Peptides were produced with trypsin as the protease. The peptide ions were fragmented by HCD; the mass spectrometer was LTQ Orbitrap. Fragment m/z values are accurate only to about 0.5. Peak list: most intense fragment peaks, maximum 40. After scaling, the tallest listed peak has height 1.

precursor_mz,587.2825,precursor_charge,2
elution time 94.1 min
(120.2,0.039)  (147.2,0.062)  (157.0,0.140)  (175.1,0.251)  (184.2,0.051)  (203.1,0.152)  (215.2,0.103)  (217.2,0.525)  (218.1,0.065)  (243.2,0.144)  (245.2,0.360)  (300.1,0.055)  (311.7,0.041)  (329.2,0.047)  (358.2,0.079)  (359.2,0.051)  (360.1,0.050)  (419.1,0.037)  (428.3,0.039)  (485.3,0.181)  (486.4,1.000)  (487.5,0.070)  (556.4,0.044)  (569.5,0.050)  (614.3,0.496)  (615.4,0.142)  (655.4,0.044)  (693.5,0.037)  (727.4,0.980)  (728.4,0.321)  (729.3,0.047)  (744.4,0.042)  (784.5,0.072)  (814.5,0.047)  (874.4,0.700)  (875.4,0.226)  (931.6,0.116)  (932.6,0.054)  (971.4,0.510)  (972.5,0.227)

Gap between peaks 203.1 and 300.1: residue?
The step is 97.0; proline (P) has residue mass 97.1 and matches it.

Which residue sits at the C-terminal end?
Arginine, written R.

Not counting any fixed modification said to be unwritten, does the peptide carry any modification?
No.

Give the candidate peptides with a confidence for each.
SDPFLEFYR
Match confidence: 99%

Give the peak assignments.
m/z 486.4: y7^2+
m/z 727.4: y5
m/z 874.4: y6
m/z 971.4: y7
m/z 614.3: y4
m/z 728.4: y5 M+1
m/z 175.1: y1 or a2
m/z 972.5: y7 M+1
m/z 875.4: y6 M+1
m/z 485.3: y3
m/z 203.1: b2
m/z 615.4: y4 M+1
m/z 157.0: y1-H2O
m/z 300.1: b3
m/z 419.1: a4

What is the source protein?
Copine-3 (cpne3, F1Q9D2), residues 159 to 167.

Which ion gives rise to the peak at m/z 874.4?
The signal at m/z 874.4 is annotated y6: the last 6 residues (FLEFYR), charge 1+.

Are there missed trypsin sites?
No missed sites.

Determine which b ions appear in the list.
b2 and b3.